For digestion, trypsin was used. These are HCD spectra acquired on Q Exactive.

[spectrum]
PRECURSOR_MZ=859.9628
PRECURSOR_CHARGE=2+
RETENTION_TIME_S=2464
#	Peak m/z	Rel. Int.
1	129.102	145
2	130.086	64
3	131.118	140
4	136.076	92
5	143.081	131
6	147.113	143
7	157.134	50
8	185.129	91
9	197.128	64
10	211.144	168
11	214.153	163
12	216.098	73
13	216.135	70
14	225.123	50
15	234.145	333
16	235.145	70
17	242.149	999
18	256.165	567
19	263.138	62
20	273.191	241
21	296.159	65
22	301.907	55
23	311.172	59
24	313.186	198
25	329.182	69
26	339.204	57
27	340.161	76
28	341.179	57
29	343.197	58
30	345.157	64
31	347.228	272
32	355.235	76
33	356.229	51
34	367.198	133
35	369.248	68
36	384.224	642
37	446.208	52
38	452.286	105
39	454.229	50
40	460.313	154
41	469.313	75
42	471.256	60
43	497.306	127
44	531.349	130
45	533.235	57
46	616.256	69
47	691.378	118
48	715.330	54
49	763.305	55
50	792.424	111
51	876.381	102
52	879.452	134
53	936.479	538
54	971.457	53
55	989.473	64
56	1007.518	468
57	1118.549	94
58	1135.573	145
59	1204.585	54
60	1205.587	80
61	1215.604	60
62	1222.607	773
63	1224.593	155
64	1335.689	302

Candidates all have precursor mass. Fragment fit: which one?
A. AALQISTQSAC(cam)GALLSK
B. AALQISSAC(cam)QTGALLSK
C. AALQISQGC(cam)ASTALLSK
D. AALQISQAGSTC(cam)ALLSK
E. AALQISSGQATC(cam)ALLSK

D, which is AALQISQAGSTC(cam)ALLSK.

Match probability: 0.99
Matched peaks: 129.102 = y1-H2O, 130.086 = y1-NH3, 143.081 = b2, 147.113 = y1, 157.134 = internal-AL-CO, 185.129 = internal-AL, 214.153 = internal-LQ-CO, 216.098 = internal-SQ, 216.135 = y2-H2O, 234.145 = y2, 242.149 = internal-LQ, 256.165 = b3, 311.172 = internal-QIS-H2O, 313.186 = internal-ALQ, 329.182 = internal-QIS, 345.157 = internal-C(cam)AL, 347.228 = y3, 355.235 = internal-LQI, 356.229 = a4, 367.198 = b4-NH3, 384.224 = b4, 446.208 = internal-TC(cam)AL, 460.313 = y4, 469.313 = a5, 497.306 = b5, 531.349 = y5, 691.378 = y6, 792.424 = y7, 879.452 = y8, 936.479 = y9, 1007.518 = y10, 1118.549 = y11-NH3, 1135.573 = y11, 1204.585 = y12-H2O, 1205.587 = y12-NH3, 1222.607 = y12, 1335.689 = y13